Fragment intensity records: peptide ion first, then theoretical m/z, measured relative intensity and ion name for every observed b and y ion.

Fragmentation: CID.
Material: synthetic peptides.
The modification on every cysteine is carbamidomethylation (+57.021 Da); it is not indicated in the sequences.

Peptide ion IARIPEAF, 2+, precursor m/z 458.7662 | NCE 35
166.086 = 50.0 "y1"
185.128 = 5.0 "b2"
227.660 = 1.0 "b4²⁺"
237.123 = 35.0 "y2"
276.187 = 2.0 "b5²⁺"
341.230 = 30.0 "b3"
366.166 = 4.0 "y3"
376.227 = 75.0 "b7²⁺"
402.224 = 9.0 "y7²⁺"
454.314 = 2.0 "b4"
463.219 = 2.0 "y4"
551.366 = 4.0 "b5"
576.303 = 6.0 "y5"
680.409 = 54.0 "b6"
732.404 = 14.0 "y6"
751.446 = 100.0 "b7"
803.441 = 7.0 "y7"

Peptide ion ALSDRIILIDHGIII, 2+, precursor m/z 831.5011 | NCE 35
441.774 = 1.0 "b8²⁺"
543.289 = 2.0 "b5"
552.350 = 7.0 "y5"
624.359 = 10.0 "b11²⁺"
638.411 = 7.0 "y11²⁺"
652.870 = 71.0 "b12²⁺"
656.373 = 2.0 "b6"
667.377 = 16.0 "y6"
695.924 = 44.0 "y12²⁺"
709.412 = 100.0 "b13²⁺"
739.440 = 3.0 "y13²⁺"
765.954 = 98.0 "b14²⁺"
769.457 = 19.0 "b7"
780.461 = 5.0 "y7"
795.983 = 3.0 "y14²⁺"
882.541 = 9.0 "b8"
893.545 = 7.0 "y8"
995.625 = 36.0 "b9"
1006.630 = 2.0 "y9"
1110.652 = 19.0 "b10"
1119.714 = 1.0 "y10"
1247.711 = 5.0 "b11"
1304.732 = 1.0 "b12"

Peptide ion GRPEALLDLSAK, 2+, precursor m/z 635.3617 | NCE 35
218.150 = 6.0 "y2"
305.182 = 10.0 "y3"
312.677 = 2.0 "b6²⁺"
369.219 = 3.0 "b7²⁺"
418.266 = 53.0 "y4"
426.732 = 3.0 "b8²⁺"
440.225 = 9.0 "b4"
480.274 = 1.0 "y9²⁺"
483.274 = 2.0 "b9²⁺"
511.262 = 5.0 "b5"
526.790 = 4.0 "b10²⁺"
528.800 = 2.0 "y10²⁺"
533.293 = 11.0 "y5"
562.309 = 2.0 "b11²⁺"
606.851 = 25.0 "y11²⁺"
624.346 = 14.0 "b6"
646.377 = 2.0 "y6"
737.430 = 16.0 "b7"
759.461 = 4.0 "y7"
830.498 = 9.0 "y8"
852.457 = 100.0 "b8"
965.541 = 19.0 "b9"
1052.573 = 17.0 "b10"
1056.594 = 2.0 "y10"
1123.611 = 28.0 "b11"

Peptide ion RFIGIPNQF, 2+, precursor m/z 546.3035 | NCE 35
294.145 = 1.0 "y2"
408.188 = 2.0 "y3"
417.261 = 3.0 "b3"
463.764 = 22.0 "b8²⁺"
505.241 = 92.0 "y4"
587.366 = 100.0 "b5"
675.346 = 2.0 "y6"
798.462 = 2.0 "b7"
926.521 = 4.0 "b8"

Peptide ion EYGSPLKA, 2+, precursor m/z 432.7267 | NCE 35
218.150 = 100.0 "y2"
293.113 = 8.3 "b2"
331.234 = 13.9 "y3"
388.203 = 22.2 "b7²⁺"
428.287 = 63.9 "y4"
515.319 = 5.6 "y5"
572.340 = 30.6 "y6"

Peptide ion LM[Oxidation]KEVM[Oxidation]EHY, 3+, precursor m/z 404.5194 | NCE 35
182.081 = 13.0 "y1"
261.127 = 2.6 "b2"
298.113 = 2.6 "y4²⁺"
309.170 = 2.6 "b5²⁺"
319.140 = 2.6 "y2"
347.647 = 3.9 "y5²⁺"
382.688 = 1.3 "b6²⁺"
389.222 = 3.9 "b3"
448.183 = 3.9 "y3"
476.216 = 62.4 "y7²⁺"
515.738 = 42.8 "b8²⁺"
518.264 = 13.0 "b4"
549.733 = 100.0 "y8²⁺"
595.218 = 6.5 "y4"
694.286 = 1.3 "y5"
823.329 = 2.6 "y6"

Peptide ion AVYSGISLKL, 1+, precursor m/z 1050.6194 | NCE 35
334.176 = 6.8 "b3"
421.208 = 18.2 "b4"
460.313 = 90.9 "y4"
478.230 = 20.5 "b5"
573.397 = 45.5 "y5"
591.314 = 59.1 "b6"
630.419 = 34.1 "y6"
678.346 = 72.7 "b7"
717.451 = 45.5 "y7"
791.430 = 79.5 "b8"
880.514 = 100.0 "y8"
919.525 = 27.3 "b9"
979.582 = 4.5 "y9"

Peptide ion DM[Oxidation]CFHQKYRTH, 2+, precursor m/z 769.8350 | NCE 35
257.124 = 2.0 "y2"
413.226 = 14.0 "y3"
423.100 = 3.0 "b3"
485.254 = 3.0 "y7²⁺"
558.789 = 5.0 "y8²⁺"
563.726 = 2.0 "b8²⁺"
576.289 = 19.0 "y4"
638.804 = 12.0 "y9²⁺"
641.776 = 5.0 "b9²⁺"
692.300 = 21.0 "b10²⁺"
704.384 = 39.0 "y5"
707.228 = 24.0 "b5"
712.322 = 100.0 "y10²⁺"
832.442 = 21.0 "y6"
835.286 = 11.0 "b6"
963.381 = 7.0 "b7"
969.501 = 9.0 "y7"
1116.570 = 5.0 "y8"
1126.444 = 1.0 "b8"
1276.600 = 2.0 "y9"
1282.546 = 4.0 "b9"
1383.593 = 4.0 "b10"